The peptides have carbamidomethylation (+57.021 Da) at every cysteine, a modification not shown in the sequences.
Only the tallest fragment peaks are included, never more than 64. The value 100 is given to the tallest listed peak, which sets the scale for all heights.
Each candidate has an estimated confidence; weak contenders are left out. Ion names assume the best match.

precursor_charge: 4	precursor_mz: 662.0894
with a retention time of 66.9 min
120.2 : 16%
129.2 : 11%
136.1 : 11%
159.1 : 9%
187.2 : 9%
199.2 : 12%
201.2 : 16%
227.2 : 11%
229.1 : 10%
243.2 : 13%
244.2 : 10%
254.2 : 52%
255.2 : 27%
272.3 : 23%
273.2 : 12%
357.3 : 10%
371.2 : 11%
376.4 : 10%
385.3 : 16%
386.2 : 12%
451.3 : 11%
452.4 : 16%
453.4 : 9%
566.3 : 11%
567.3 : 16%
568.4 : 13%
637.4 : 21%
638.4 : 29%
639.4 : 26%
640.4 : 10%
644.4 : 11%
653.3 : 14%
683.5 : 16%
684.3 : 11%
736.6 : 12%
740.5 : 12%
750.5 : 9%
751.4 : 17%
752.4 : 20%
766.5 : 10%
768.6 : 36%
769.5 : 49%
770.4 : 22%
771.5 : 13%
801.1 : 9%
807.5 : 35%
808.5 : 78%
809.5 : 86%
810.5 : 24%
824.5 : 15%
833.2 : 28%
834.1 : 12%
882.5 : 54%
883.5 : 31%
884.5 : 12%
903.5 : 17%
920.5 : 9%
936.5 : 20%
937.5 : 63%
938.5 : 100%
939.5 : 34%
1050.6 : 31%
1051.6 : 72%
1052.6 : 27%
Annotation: imm. F 120.2 | b2 199.2 | y3 376.4 | b7 2+ 385.3 | b4 451.3 | y8 2+ 452.4 | y12 2+ 683.5 | b7-H2O 751.4 | b7-NH3 752.4 | y7 766.5 | y14 2+ 768.6 | b7 769.5 | b7 13C 770.4 | y15 2+ 833.2 | b8 or y16 2+ 882.5 | y8 903.5
Possible sequences:
- VVHDNFGIVEGLM[Oxidation]TTIHAFTATQK | 99%
Modifications: oxidation on M13; Error: -1.3 ppm; Share of listed intensity explained: 24%; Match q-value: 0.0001; Protein: Glyceraldehyde-3-phosphate dehydrogenase (A0A913WWP2); Residues: 162-185

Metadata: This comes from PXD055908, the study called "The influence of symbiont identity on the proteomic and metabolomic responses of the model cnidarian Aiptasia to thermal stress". Organism(s): Exaiptasia diaphana. The study asks how the identity of the dinoflagellate symbiont (native Breviolum minutum versus non-native Symbiodinium microadriaticum or Durusdinium trenchii) shapes the host proteome and metabolome response of the anemone Aiptasia to heat stress. Inoculated anemones were kept at control temperature or ramped to 32 °C, with 5 replicate jars per symbiont and temperature, and the host fraction was analysed. Host fraction separated from symbionts by centrifugation, freeze-dried; proteins from metabolite-extraction pellet by filter-aided prep (SDC, reduction, alkylation, trypsin), C18 desalting; nanoLC C18 gradient, Orbitrap Fusion Lumos DDA top-20 HCD, ion-trap MS2. Digestion: trypsin. Fragmentation was carried out by HCD, with Orbitrap Fusion Lumos as the instrument. Expect fragment mass errors of up to 0.5 m/z.